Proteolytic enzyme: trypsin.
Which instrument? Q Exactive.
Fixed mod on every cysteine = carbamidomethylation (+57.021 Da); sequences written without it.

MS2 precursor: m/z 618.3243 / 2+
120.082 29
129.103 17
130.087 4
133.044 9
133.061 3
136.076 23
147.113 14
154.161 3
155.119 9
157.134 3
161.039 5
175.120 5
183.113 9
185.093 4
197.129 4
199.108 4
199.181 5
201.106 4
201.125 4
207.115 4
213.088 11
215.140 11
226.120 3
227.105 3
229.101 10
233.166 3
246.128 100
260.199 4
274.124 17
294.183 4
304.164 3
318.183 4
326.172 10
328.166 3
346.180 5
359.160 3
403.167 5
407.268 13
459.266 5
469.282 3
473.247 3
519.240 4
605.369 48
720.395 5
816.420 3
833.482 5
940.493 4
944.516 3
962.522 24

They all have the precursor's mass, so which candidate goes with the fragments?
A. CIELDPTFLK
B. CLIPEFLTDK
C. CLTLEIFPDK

Chosen: A (CIELDPTFLK). Matched b and y ions: 9 for A, 3 for B and 3 for C.

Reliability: 0.99
Peaks accounted for:
147.113,y1
260.199,y2
407.268,y3
605.369,y5
720.395,y6
833.482,y7
962.522,y8
274.124,b2
403.167,b3
129.103,y1-H2O
130.087,y1-NH3
294.183,y5-H2O 2+
944.516,y8-H2O
133.044,a1
246.128,a2
185.093,int(DP-CO)
199.108,int(PT)
213.088,int(DP)
326.172,int(LDP)
328.166,int(PTF-H2O)
346.180,int(PTF)
459.266,int(PTFL)
120.082,imm(F)